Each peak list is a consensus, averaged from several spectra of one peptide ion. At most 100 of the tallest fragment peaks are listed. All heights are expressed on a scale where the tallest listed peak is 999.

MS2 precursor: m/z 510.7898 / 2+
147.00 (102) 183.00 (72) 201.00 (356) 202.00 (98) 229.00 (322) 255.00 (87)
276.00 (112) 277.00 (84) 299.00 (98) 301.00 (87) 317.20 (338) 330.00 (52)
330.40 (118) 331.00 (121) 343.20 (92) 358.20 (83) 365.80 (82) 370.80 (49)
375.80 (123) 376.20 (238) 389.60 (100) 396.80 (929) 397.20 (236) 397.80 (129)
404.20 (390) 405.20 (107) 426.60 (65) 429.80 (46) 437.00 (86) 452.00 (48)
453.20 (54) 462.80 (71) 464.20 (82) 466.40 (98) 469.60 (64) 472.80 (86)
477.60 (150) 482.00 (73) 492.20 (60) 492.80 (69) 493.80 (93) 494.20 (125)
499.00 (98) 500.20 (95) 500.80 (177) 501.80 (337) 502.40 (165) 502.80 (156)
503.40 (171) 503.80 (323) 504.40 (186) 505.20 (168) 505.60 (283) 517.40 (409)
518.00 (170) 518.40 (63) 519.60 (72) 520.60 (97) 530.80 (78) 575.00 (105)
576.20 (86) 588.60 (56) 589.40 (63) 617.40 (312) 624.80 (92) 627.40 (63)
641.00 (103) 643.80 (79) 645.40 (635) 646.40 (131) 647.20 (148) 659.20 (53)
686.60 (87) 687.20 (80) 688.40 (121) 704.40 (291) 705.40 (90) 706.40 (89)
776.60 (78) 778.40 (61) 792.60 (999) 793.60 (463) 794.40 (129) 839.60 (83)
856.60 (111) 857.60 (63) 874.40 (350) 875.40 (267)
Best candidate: DLFQISGIK
Confidence: near certain, 99%
Runners-up: none close
PTMs: none | Theoretical neutral mass: 1019.5651 Da | Bonds covered: 7 of 8 | Residues the ladder does not order: G7-I8
Fragment ions: 147.00 [y1] | 201.00 [a2] | 229.00 [b2] | 317.20 [y3] | 358.20 [b3-H2O] | 376.20 [b3] | 396.80 [y7²⁺] | 404.20 [y4] | 405.20 [y4 M+1] | 453.20 [y8²⁺] | 501.80 [parent-H2O²⁺] | 504.40 [b4] | 517.40 [y5] | 589.40 [a5] | 617.40 [b5] | 627.40 [y6-H2O] | 645.40 [y6] | 646.40 [y6 M+1] | 704.40 [b6] | 705.40 [b6 M+1] | 792.60 [y7] | 793.60 [y7 M+1] | 874.40 [b8]

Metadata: Sample organism: Danio rerio. Fragmentation was done with CID. Fragment m/z values are accurate only to about 0.5.